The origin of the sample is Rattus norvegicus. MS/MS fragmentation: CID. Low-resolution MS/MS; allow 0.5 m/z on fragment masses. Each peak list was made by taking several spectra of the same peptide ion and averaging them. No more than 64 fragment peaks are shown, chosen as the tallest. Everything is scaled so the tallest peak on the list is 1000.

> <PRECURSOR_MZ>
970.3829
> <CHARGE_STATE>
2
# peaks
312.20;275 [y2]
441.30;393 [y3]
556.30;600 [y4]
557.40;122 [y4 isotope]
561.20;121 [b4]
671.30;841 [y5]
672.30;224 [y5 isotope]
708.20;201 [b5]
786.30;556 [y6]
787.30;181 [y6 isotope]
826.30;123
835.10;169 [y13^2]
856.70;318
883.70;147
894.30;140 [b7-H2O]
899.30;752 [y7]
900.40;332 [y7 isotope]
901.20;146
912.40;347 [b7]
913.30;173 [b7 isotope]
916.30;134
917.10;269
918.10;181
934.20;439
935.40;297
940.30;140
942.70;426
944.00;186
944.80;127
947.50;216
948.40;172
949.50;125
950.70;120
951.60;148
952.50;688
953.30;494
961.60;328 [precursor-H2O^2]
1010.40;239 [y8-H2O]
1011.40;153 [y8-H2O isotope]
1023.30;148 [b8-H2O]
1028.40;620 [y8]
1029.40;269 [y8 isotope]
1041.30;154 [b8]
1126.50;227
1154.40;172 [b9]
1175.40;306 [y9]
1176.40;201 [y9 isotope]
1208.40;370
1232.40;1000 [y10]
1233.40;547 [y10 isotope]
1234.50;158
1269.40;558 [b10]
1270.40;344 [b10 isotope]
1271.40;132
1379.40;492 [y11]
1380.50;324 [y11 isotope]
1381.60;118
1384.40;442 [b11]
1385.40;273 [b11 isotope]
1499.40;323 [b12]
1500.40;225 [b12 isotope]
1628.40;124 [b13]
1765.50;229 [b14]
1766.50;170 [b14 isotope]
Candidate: C(pyrocam)KC(cam)EFGFELDDDEHR (0.99)
Share of listed intensity explained: 69%
Cleavages seen: 12 of 14
Protein match: Low-density lipoprotein receptor-related protein 2 (Lrp2, P98158)
Position in protein: 688-702
Stretches of unproven order: C1-K2, C3-E4